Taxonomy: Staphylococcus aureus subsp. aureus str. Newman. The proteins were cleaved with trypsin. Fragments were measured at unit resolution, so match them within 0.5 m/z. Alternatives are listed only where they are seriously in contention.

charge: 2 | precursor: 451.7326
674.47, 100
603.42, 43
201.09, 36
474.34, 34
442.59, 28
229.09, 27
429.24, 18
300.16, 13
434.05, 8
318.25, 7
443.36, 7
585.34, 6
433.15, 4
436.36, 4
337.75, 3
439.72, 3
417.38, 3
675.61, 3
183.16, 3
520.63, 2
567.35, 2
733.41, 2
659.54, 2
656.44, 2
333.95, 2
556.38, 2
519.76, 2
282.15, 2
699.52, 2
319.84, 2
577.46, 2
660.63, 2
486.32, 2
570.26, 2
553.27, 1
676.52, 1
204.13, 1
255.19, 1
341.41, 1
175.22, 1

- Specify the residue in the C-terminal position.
  It is lysine (K).

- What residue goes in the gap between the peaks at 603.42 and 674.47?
  Taking the difference yields 71.05, in agreement with alanine (A), residue mass 71.04.

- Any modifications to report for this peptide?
  None.

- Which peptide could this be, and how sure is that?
  DLAEGVNGK
Confidence in the match: firm

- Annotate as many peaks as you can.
  y3 at 318.25 | y4 at 417.38 | y5 at 474.34 | y6 at 603.42 | y7 at 674.47 | y7(2+) at 337.75 | b2 at 229.09 | b3 at 300.16 | b4 at 429.24 | b5 at 486.32 | b6-H2O at 567.35 | a2 at 201.09 | precursor-H2O(2+) at 442.59 | y7 isotope at 675.61

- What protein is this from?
  Aspartate-semialdehyde dehydrogenase (asd, A0A0H3KGC8), residues 165 to 173.

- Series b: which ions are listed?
  b2, b3, b4 and b5.

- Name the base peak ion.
  It is y7 at m/z 674.47: the last 7 residues (AEGVNGK), charge 1+.

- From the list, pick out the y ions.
  y3, y4, y5, y6 and y7.